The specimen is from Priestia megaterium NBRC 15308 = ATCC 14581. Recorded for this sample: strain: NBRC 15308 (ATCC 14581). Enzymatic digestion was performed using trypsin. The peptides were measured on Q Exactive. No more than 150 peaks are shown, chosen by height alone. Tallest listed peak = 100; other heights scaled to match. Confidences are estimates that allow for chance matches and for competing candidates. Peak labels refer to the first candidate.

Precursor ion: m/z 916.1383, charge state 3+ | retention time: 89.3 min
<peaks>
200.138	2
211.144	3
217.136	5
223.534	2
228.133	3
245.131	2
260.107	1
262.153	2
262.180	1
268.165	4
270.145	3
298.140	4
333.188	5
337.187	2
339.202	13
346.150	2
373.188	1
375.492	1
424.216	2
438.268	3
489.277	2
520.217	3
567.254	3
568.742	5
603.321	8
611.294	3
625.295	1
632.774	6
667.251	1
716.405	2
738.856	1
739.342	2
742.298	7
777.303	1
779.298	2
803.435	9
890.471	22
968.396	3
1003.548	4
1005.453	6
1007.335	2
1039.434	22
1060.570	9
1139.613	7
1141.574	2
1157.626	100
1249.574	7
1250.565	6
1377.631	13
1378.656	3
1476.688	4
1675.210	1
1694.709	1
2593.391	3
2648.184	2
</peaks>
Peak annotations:
* 200.138 = int(QV-CO)
* 211.144 = int(PI)
* 217.136 = a2
* 228.133 = int(QV)
* 245.131 = b2
* 260.107 = int(MQ)
* 262.153 = y2
* 268.165 = int(IPG)
* 298.140 = int(PEA)
* 333.188 = y3
* 339.202 = int(PIQ)
* 373.188 = b3
* 438.268 = int(PIQV)
* 489.277 = y5
* 520.217 = b9²⁺
* 568.742 = b10²⁺
* 603.321 = y6
* 625.295 = b11²⁺
* 716.405 = y7
* 738.856 = b13²⁺
* 742.298 = b6
* 803.435 = y8
* 890.471 = y9
* 968.396 = b8
* 1003.548 = y10
* 1039.434 = b9
* 1060.570 = y11
* 1139.613 = y12-H2O
* 1157.626 = y12
* 1249.574 = b11
* 1377.631 = b12
* 1476.688 = b13
Matches:
1) LMQECHPEAPIQVIPGISSINGVASR (high)
PTMs: none | Elemental formula: C118H196N34O37S2 | Precursor error: -0.4 ppm | Matched intensity: 83% | Protein match: Precorrin-2 C(20)-methyltransferase (cobI, A0A0B6ALY4) | Protein's organism: Priestia megaterium | Neutral mass: 2745.393 Da | Order taken from the database: L1-M2, E4-H6, P7-E8, G22-V23, S25-R26